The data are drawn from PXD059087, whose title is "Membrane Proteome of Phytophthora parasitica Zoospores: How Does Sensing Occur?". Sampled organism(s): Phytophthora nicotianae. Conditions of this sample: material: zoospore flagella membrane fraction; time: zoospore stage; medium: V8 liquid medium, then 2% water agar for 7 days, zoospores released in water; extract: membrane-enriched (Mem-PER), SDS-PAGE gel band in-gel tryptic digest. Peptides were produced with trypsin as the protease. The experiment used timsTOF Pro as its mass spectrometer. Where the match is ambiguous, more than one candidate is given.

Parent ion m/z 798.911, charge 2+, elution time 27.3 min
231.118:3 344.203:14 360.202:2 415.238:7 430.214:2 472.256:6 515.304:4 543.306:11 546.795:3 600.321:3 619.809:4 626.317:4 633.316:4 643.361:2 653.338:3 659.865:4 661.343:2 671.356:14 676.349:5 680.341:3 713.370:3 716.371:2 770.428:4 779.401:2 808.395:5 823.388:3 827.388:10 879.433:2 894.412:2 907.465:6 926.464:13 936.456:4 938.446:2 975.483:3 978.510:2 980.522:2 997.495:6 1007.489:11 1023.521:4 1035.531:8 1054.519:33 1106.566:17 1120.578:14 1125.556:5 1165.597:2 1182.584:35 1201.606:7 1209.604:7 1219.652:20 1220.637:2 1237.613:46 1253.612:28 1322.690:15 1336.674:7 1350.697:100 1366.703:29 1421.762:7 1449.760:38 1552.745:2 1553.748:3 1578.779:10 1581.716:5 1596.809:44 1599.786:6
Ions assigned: 1350.697 b14 | 1237.613 b13 | 1596.809 precursor | 1449.760 b15 | 1182.584 y12 | 1054.519 y10 | 1366.703 y14 | 1253.612 y13 | 1322.690 a14 | 344.203 b3 | 671.356 b8 | 926.464 y8 | 543.306 b6 | 827.388 y7 | 1209.604 a13 | 1421.762 a15 | 415.238 b4 | 997.495 y9 | 472.256 b5 | 1125.556 y11 | 515.304 a6 | 770.428 b9 | 653.338 b8-18 | 600.321 b7 | 231.118 b2 | 643.361 a8 | 716.371 b15-18^2+
Candidate sequences:
* MVIAGAGAVDHSQLVE, 99%
PTMs: none
Chemical formula: C68H113N19O23S
Intensity explained: 72%
Backbone bonds with an ion: 11 of 15
Order not fixed by the main ion series: M1-V2, D10-Q13